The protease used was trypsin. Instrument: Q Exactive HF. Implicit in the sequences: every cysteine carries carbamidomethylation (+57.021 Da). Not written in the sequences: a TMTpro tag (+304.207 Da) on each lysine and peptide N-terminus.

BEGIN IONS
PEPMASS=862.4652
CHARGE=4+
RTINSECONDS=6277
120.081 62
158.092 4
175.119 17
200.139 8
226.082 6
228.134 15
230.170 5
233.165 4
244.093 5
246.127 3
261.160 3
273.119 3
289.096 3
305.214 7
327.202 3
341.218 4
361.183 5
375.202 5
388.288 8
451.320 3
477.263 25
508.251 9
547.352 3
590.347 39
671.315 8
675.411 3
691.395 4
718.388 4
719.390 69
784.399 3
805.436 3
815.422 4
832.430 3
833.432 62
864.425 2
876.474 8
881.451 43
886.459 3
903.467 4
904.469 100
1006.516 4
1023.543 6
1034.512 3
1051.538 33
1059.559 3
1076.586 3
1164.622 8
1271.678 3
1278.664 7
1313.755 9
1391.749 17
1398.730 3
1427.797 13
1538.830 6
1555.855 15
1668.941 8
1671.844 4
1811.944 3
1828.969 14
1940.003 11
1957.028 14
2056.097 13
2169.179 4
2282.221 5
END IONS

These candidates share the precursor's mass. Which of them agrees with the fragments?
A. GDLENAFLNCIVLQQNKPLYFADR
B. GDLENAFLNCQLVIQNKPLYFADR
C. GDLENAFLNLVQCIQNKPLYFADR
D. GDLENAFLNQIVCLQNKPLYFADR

It's C: GDLENAFLNLVQCIQNKPLYFADR. b and y ions with a match: 18 for A, 19 for B, 23 for C and 20 for D.

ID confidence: secure, 99%
Ions assigned: [(120.081, "F immonium"), (158.092, "y1-NH3"), (175.119, "y1"), (200.139, "internal LN-CO"), (226.082, "internal EN-H2O"), (228.134, "internal LN"), (233.165, "internal FL-CO"), (244.093, "internal EN"), (261.160, "internal FL"), (273.119, "y2-NH3"), (289.096, "internal QC"), (305.214, "tag ion"), (327.202, "internal NLV"), (341.218, "internal LNL"), (361.183, "y3"), (375.202, "internal FLN"), (477.263, "b2"), (508.251, "y4"), (547.352, "internal NK"), (590.347, "b3"), (671.315, "y5"), (675.411, "internal QNK"), (691.395, "a4"), (719.390, "b4"), (784.399, "y6"), (805.436, "a5"), (815.422, "b5-H2O"), (833.432, "b5"), (864.425, "y7-NH3"), (876.474, "a6"), (881.451, "y7"), (886.459, "b6-H2O"), (904.469, "b6"), (1023.543, "a7"), (1034.512, "b7-NH3"), (1051.538, "b7"), (1076.586, "y15-NH3++"), (1164.622, "b8"), (1278.664, "b9"), (1313.755, "y8"), (1391.749, "b10"), (1427.797, "y9"), (1538.830, "y10-NH3"), (1555.855, "y10"), (1668.941, "y11"), (1811.944, "y12-NH3"), (1828.969, "y12"), (1940.003, "y13-NH3"), (1957.028, "y13"), (2056.097, "y14"), (2169.179, "y15")]